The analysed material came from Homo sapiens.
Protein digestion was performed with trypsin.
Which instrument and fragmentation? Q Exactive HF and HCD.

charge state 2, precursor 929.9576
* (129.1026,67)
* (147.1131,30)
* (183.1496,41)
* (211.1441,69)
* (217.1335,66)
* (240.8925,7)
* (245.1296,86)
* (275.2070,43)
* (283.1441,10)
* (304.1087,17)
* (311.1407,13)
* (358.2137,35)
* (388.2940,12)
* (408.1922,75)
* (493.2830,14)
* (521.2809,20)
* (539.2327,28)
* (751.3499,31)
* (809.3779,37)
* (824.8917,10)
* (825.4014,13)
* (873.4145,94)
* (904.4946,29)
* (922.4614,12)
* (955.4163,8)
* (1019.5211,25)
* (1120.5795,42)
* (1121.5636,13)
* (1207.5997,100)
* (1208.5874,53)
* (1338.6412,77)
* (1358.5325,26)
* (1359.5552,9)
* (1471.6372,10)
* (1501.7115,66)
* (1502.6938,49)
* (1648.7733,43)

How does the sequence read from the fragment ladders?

A precursor at m/z 929.9576 with charge 2+ means a neutral mass of 1857.901 Da.

y series (read from the C-terminus; start 19.018, water plus a proton):
y1 147.1131: +128.0953 = K
y2 275.2070: +128.0939 = K
y3 388.2940: +113.0870 = L/I
y? 904.4946: +516.2006 = an open gap
y? 1019.5211: +115.0265 = D
y? 1120.5795: +101.0584 = T
y? 1207.5997: +87.0202 = S
y? 1338.6412: +131.0415 = M
y? 1501.7115: +163.0703 = Y
y? 1648.7733: +147.0618 = F
Last y ion to MH+: 210.13 = a gap that may be L/I + P (this step gives no order)

b series from the N-terminal end, starting value H+ (1.007):
b2 211.1441: +210.1368 = a gap that may be L/I + P (this step gives no order)
b3 358.2137: +147.0696 = F
b4 521.2809: +163.0672 = Y
b? 955.4163: +434.1354 = an open gap
b? 1358.5325: +403.1162 = an open gap

The complement of y 388.2940 lies 113.09 from b 1358.5325: L/I

These singly charged ions give only part of the sequence: <gap 210.1368>FYMSTD<gap 403.1162>LLKK. Each L may be isoleucine.

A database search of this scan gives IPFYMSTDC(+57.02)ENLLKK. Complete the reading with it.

- IP: calculated 210.137, observed 210.1368
- C(+57.02)EN: calculated 403.116, observed 403.1162
Total: 1857.900 Da calculated, 1857.901 Da from the precursor.

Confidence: 99%
Matched peaks:
129.1026 y1-H2O
147.1131 y1
183.1496 a2
211.1441 b2
217.1335 internal-PF-CO
245.1296 internal-PF
275.2070 y2
283.1441 internal-FY-CO
311.1407 internal-FY
358.2137 b3
388.2940 y3
408.1922 internal-PFY
493.2830 a4
521.2809 b4
539.2327 internal-PFYM
751.3499 y12(2+)
824.8917 y13(2+)
873.4145 y14(2+)
904.4946 y7
955.4163 b8
1019.5211 y8
1120.5795 y9
1207.5997 y10
1338.6412 y11
1358.5325 b11
1471.6372 b12
1501.7115 y12
1648.7733 y13